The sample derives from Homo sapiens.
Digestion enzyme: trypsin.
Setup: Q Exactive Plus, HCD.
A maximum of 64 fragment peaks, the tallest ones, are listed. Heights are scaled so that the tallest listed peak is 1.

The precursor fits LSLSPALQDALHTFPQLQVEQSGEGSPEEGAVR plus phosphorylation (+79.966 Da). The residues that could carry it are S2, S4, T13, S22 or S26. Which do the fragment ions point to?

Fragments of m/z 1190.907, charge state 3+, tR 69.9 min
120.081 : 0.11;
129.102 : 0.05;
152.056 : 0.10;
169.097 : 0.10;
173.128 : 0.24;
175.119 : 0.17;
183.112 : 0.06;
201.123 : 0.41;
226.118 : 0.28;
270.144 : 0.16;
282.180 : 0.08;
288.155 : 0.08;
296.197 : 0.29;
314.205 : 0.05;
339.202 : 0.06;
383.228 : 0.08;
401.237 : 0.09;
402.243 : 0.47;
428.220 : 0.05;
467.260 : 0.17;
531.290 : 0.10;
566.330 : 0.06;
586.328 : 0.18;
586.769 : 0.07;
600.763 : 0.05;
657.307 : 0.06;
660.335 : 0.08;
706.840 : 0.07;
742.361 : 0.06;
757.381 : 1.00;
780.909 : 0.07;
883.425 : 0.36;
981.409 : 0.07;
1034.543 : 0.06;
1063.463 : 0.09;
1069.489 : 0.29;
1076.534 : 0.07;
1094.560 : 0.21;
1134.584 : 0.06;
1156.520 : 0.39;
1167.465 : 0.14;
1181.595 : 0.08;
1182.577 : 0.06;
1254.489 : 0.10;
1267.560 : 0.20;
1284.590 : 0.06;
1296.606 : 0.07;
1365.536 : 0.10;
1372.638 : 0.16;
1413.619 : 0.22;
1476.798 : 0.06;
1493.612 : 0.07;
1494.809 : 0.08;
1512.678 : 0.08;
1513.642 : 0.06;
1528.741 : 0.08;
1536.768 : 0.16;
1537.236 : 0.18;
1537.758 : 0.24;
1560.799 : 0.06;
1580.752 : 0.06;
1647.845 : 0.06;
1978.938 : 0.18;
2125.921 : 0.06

Ion evidence (y9+ at 981.409 and y11+ at 1167.465) fits S26, not S22. Ion evidence (y11+ at 1167.465, y12+ at 1254.489 and b14+ at 1494.809) fits S26, not T13. Agreement with b4+ at 401.237, y11+ at 1167.465 and y12+ at 1254.489 is found for S26 but not for S4. Site = S26; peptide = LSLSPALQDALHTFPQLQVEQSGEGS[Phospho]PEEGAVR.

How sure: secure
Annotation: y1+ +R = 175.119 | y4+ +GAV = 402.243 | y5+ +E = 531.290 | y6+ +E = 660.335 | y7+ +P = 757.381 | y9+ +GS[Phospho] = 981.409 | y11+ +GE = 1167.465 | y12+ +S = 1254.489 | y28++ = 1537.236 | b2+ +LS = 201.123 | b3+ +L = 314.205 | b4+ +S = 401.237 | b14+ = 1494.809 | y9-H3PO4+ = 883.425 | y11-H3PO4+ = 1069.489 | y12-H3PO4+ = 1156.520 | y13-H3PO4+ = 1284.590 | y13-NH3+ = 1365.536 | y14-H3PO4+ = 1413.619 | y14-H2O+ = 1493.612 | y15-H3PO4+ = 1512.678 | y19-H3PO4+ = 1978.938 | y22-H3PO4++ = 1182.577 | y25-NH3++ = 1372.638 | y29-H3PO4++ = 1536.768 | b2-H2O+ = 183.112 | b3-H2O+ = 296.197 | b4-H2O+ = 383.228 | b14-H2O+ = 1476.798 | a2+ = 173.128 | int(PA) = 169.097 | int(PQ) = 226.118 | int(SLS-H2O) = 270.144 | int(PAL) = 282.180 | int(SLS) = 288.155 | int(PQL) = 339.202 | int(PQLQ) = 467.260 | int(PQLQV) = 566.330 | Imm-F = 120.081